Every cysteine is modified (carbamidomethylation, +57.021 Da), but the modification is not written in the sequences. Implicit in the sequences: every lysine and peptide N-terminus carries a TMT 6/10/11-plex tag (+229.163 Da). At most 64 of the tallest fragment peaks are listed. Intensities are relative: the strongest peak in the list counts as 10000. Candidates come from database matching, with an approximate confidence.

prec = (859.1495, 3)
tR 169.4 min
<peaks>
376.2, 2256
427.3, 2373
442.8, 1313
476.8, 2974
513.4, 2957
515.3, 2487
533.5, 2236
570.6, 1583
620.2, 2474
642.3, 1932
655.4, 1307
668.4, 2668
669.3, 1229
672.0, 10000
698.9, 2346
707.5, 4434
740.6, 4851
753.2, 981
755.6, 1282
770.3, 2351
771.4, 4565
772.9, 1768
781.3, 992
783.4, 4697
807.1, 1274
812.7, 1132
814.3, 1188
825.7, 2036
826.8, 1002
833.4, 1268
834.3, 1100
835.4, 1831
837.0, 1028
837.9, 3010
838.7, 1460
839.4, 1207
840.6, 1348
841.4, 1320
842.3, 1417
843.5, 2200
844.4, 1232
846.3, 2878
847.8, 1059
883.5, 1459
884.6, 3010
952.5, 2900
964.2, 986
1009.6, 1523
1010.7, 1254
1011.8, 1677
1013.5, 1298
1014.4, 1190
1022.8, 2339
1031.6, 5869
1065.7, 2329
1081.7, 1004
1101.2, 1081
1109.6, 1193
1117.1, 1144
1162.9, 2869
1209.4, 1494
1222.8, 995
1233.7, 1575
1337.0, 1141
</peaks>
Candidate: IATPQIVINYAMFLEEHK
Estimated confidence: 0.99
PTMs: only the fixed ones; Chemical formula: C114[13C]8H193N25[15N]2O31S; Monoisotopic mass: 2574.4286 Da; Error: -0.7 ppm; Matched intensity: 44%; Backbone bonds with an ion: 14 of 17; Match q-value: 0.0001; Source protein: Pre-mRNA-splicing factor SYF1 (XAB2, Q9HCS7); Residues whose order the peaks leave open: P4-Q5, I6-V7, N9-Y10
Fragment assignments:
<peaks>
376.2, 2256 = y1
427.3, 2373 = unknown
442.8, 1313 = y5^2
476.8, 2974 = unknown
513.4, 2957 = y2
515.3, 2487 = b3
533.5, 2236 = unknown
570.6, 1583 = unknown
620.2, 2474 = unknown
642.3, 1932 = y3
655.4, 1307 = unknown
668.4, 2668 = unknown
669.3, 1229 = unknown
672.0, 10000 = b10^2
698.9, 2346 = unknown
707.5, 4434 = b11^2
740.6, 4851 = b5
753.2, 981 = unknown
755.6, 1282 = unknown
770.3, 2351 = unknown
771.4, 4565 = y4
772.9, 1768 = b12^2
781.3, 992 = unknown
783.4, 4697 = unknown
807.1, 1274 = unknown
812.7, 1132 = y11^2
814.3, 1188 = unknown
825.7, 2036 = unknown
826.8, 1002 = unknown
833.4, 1268 = unknown
834.3, 1100 = unknown
835.4, 1831 = unknown
837.0, 1028 = unknown
837.9, 3010 = b13-18^2
838.7, 1460 = unknown
839.4, 1207 = unknown
840.6, 1348 = unknown
841.4, 1320 = unknown
842.3, 1417 = unknown
843.5, 2200 = unknown
844.4, 1232 = unknown
846.3, 2878 = unknown
847.8, 1059 = unknown
883.5, 1459 = unknown
884.6, 3010 = y5
952.5, 2900 = b7
964.2, 986 = unknown
1009.6, 1523 = unknown
1010.7, 1254 = unknown
1011.8, 1677 = unknown
1013.5, 1298 = unknown
1014.4, 1190 = unknown
1022.8, 2339 = unknown
1031.6, 5869 = y6
1065.7, 2329 = b8
1081.7, 1004 = y16^2
1101.2, 1081 = unknown
1109.6, 1193 = unknown
1117.1, 1144 = y17^2
1162.9, 2869 = unknown
1209.4, 1494 = unknown
1222.8, 995 = unknown
1233.7, 1575 = y8
1337.0, 1141 = unknown
</peaks>

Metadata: The sample analysed here came from Homo sapiens. Sample details: material: cells; health: high grade serous ovarian cancer; extract: acetyl-lysine peptide enrichment (acetylome); multiplexed conditions: cell line pairs (platinum-sensitive and resistant), carboplatin 8 h, 24 h or vehicle, plus bridge channel. The digest was prepared with trypsin. Data were collected with CID fragmentation on Orbitrap Fusion. Fragment m/z values are accurate only to about 0.5.